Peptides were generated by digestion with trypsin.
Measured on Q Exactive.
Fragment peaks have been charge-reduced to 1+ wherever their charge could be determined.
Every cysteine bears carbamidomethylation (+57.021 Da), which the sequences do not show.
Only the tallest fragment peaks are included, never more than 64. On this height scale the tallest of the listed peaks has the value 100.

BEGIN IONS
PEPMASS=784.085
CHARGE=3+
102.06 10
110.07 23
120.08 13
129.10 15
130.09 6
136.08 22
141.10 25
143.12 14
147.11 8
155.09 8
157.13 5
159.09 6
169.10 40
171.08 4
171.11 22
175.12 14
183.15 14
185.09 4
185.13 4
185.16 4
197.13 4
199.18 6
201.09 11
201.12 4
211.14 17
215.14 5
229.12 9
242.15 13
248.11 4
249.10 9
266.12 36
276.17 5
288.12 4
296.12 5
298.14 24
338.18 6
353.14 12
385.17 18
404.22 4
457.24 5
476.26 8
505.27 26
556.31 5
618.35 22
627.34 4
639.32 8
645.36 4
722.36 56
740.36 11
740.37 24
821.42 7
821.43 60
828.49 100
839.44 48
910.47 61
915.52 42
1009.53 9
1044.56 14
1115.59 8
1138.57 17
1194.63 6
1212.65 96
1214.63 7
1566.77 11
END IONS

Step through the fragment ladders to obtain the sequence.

The precursor at m/z 784.085 with charge 3+ has a neutral mass of 2349.233 Da.

y series, C-terminal residue first, counted from water plus a proton (19.018):
y1 175.12: +156.10 = R
y2 276.17: +101.05 = T
y3 404.22: +128.05 = Q
y4 505.27: +101.05 = T
y5 618.35: +113.08 = L/I
y7 828.49: +210.14 = possibly L/I + P
y8 915.52: +87.03 = S
y9 1044.56: +129.04 = E
y10 1115.59: +71.03 = A
y11 1212.65: +97.06 = P
Whole peptide (MH+) minus the last y ion: 1137.59 = a gap, not read here

b ions in order from the N-terminus, measured from a proton (1.007):
b2 266.12: +265.11 = possibly H + Q
b4 476.26: +210.14 = possibly L/I + P
b5 639.32: +163.06 = Y
b6 740.37: +101.05 = T
b7 839.44: +99.07 = V
b8 910.47: +71.03 = A
b9 1009.53: +99.06 = V
b10 1138.57: +129.04 = E

Combined: {265.11}{210.14}YTVAVEPAES{210.14}LTQTR. These steps give only the mass of each gap. Any L could be I.

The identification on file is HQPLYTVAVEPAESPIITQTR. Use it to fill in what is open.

The gap of 265.11 is HQ, calculated 265.117.
The gap of 210.14 is PL, calculated 210.137.
The gap of 210.14 is PI, calculated 210.137.
Peptide mass: 2349.233 Da (calculated).

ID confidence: firm, 99%
Peak annotations: 102.06 E immonium, 110.07 H immonium, 136.08 Y immonium, 141.10 int. PA-CO, 143.12 int. VA-CO, 169.10 int. PA, 171.11 int. VA, 175.12 y1, 183.15 int. PL-CO, 185.09 int. SP, 197.13 int. IT-H2O, 201.09 int. AE, 201.12 int. TV, 211.14 int. PL, 215.14 int. IT, 229.12 int. VE, 248.11 b2-H2O, 249.10 b2-NH3, 266.12 b2, 276.17 y2, 288.12 int. AES, 298.14 int. EPA, 385.17 int. PAES, 404.22 y3, 476.26 b4, 505.27 y4, 618.35 y5, 639.32 b5, 645.36 int. PLYTVA, 722.36 b6-H2O, 740.37 b6, 821.43 b7-H2O, 828.49 y7, 839.44 b7, 910.47 b8, 915.52 y8, 1009.53 b9, 1044.56 y9, 1115.59 y10, 1138.57 b10, 1194.63 y11-H2O, 1212.65 y11